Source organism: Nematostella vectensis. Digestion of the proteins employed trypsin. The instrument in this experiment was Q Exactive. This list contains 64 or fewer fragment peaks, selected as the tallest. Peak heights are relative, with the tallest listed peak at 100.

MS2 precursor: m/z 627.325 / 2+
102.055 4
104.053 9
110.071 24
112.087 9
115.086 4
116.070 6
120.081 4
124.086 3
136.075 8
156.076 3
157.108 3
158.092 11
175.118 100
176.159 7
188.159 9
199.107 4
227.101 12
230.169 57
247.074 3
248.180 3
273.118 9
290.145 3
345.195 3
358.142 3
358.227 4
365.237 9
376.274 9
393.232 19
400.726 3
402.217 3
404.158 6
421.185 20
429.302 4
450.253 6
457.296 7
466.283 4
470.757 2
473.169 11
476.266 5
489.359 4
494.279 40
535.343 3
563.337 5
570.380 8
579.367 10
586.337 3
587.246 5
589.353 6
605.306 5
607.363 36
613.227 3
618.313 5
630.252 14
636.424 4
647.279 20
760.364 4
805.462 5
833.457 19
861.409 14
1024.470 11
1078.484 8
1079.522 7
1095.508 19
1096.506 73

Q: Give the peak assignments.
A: y1 (175.12) | y2 (290.15) | y3 (421.19) | y5 (647.28) | y6 (760.36) | y7 (861.41) | b1 (393.23) | b2 (494.28) | b3 (607.36) | b5 (833.46) | b7 (1079.52) | y1-H2O (157.11) | y1-NH3 (158.09) | y2-NH3 (273.12) | y3-NH3 (404.16) | y5-NH3 (630.25) | b2-H2O (476.27) | b3-H2O (589.35) | a1 (365.24) | a2 (466.28) | a3 (579.37) | a5 (805.46) | p-H2O(2+) (618.31) | internal PE-CO (199.11) | internal PE (227.10) | internal MD (247.07) | internal PEM (358.14) | internal PEMD (473.17) | E immonium (102.06) | M immonium (104.05) | R-NH3 immonium (112.09) | Y immonium (136.08) | tag ion (230.17)

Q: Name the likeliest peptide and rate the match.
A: [TMT6plex]-YTIPEMDR (confidence 0.99)